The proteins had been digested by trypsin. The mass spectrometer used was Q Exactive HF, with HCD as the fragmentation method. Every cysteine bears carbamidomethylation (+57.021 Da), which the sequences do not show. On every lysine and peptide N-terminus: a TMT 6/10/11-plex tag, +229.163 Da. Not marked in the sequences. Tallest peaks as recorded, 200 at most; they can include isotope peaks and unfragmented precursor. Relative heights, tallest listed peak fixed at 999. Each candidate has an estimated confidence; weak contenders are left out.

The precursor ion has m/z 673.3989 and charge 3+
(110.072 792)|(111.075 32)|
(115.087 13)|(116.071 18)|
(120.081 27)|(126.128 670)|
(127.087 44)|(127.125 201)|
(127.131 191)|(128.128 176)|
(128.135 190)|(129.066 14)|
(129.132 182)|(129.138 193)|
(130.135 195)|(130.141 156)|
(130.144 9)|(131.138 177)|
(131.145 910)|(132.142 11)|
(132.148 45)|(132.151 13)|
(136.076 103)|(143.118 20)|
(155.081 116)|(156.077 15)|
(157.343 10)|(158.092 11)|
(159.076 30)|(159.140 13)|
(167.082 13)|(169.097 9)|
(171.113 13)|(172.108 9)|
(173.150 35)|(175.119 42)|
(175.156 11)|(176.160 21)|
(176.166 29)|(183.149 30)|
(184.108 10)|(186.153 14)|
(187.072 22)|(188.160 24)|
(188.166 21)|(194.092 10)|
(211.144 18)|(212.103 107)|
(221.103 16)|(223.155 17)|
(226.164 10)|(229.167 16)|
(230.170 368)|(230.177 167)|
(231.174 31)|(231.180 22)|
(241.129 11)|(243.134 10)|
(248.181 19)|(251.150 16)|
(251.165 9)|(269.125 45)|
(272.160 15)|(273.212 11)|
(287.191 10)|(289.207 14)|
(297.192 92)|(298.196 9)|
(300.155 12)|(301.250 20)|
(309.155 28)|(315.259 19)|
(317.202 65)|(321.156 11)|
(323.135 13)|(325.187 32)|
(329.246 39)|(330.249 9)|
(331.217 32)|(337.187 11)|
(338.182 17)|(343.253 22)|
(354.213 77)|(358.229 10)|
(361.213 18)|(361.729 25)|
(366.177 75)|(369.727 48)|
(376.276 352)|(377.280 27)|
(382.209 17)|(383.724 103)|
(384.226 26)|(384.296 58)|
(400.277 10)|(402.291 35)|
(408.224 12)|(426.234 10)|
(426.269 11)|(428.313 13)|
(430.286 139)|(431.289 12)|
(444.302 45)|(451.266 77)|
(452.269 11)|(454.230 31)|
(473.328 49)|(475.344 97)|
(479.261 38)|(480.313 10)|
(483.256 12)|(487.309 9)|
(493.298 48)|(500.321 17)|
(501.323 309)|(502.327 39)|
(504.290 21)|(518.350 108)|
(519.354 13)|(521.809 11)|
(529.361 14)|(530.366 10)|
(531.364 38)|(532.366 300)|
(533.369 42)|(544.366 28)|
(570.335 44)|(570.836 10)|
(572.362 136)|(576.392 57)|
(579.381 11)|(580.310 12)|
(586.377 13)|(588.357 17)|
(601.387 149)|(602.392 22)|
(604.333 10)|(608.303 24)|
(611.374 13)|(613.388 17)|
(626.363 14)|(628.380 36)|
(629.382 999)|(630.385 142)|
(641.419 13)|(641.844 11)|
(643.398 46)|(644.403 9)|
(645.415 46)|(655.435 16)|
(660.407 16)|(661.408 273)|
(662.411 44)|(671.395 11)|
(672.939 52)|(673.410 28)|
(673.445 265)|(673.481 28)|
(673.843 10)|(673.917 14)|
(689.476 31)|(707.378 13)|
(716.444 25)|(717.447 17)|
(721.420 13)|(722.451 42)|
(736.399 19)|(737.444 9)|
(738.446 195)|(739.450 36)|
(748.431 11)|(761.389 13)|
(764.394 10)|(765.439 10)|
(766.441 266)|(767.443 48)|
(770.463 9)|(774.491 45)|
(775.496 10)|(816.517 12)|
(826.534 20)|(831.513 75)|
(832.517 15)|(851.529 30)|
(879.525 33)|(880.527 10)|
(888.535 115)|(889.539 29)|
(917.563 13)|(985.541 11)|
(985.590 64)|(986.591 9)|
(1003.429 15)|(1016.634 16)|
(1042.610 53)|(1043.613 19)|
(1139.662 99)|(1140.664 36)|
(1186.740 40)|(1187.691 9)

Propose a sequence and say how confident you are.
SLAQHIPGPGGIEGVK, probability 99%

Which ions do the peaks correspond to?
* 110.072 = Imm-H
* 111.075 = Imm-H M+1
* 126.128 = reporter ion
* 127.087 = PG-28 internal
* 127.125 = reporter ion
* 127.131 = reporter ion
* 128.128 = reporter ion
* 128.135 = reporter ion
* 129.132 = reporter ion
* 129.138 = reporter ion
* 130.135 = reporter ion
* 130.141 = reporter ion
* 130.144 = reporter ion
* 131.138 = reporter ion
* 131.145 = reporter ion
* 132.142 = reporter ion M+1
* 132.148 = reporter ion M+1
* 143.118 = GI-28 internal
* 155.081 = PG internal
* 159.076 = EG-28 internal
* 171.113 = GI internal
* 183.149 = IP-28 internal
* 187.072 = EG internal
* 211.144 = IP internal
* 212.103 = GPG internal
* 223.155 = HI-28 internal
* 230.170 = whole tag
* 231.174 = whole tag M+1
* 243.134 = IE internal
* 251.150 = HI internal
* 269.125 = GPGG internal
* 289.207 = a1
* 300.155 = GIE internal
* 309.155 = PGPG internal
* 317.202 = b1
* 325.187 = PGGI internal
* 366.177 = PGPGG internal
* 376.276 = y1
* 377.280 = y1 M+1
* 383.724 = b5^2+
* 384.226 = b5^2+ M+1
* 402.291 = a2
* 430.286 = b2
* 431.289 = b2 M+1
* 454.230 = PGGIE internal
* 473.328 = a3
* 475.344 = y2
* 479.261 = PGPGGI internal
* 493.298 = y8^2+
* 501.323 = b3
* 502.327 = b3 M+1
* 521.809 = y9^2+
* 532.366 = y3
* 533.369 = y3 M+1
* 570.335 = y10^2+
* 570.836 = y10^2+ M+1
* 601.387 = a4
* 602.392 = a4 M+1
* 611.374 = b4-18
* 629.382 = b4
* 630.385 = b4 M+1
* 643.398 = y4-18
* 644.403 = y4-18 M+1
* 661.408 = y4
* 662.411 = y4 M+1
* 738.446 = a5
* 739.450 = a5 M+1
* 748.431 = b5-18
* 766.441 = b5
* 767.443 = b5 M+1
* 774.491 = y5
* 775.496 = y5 M+1
* 831.513 = y6
* 832.517 = y6 M+1
* 851.529 = a6
* 879.525 = b6
* 880.527 = b6 M+1
* 888.535 = y7
* 889.539 = y7 M+1
* 985.590 = y8
* 986.591 = y8 M+1
* 1042.610 = y9
* 1043.613 = y9 M+1
* 1139.662 = y10
* 1140.664 = y10 M+1

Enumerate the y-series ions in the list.
y1, y2, y3, y4, y5, y6, y7, y8, y9 and y10.

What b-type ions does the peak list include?
b1, b2, b3, b4, b5 and b6.

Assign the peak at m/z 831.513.
mz=831.513; ion=y6; description=the last 6 residues (GIEGVK), charge 1+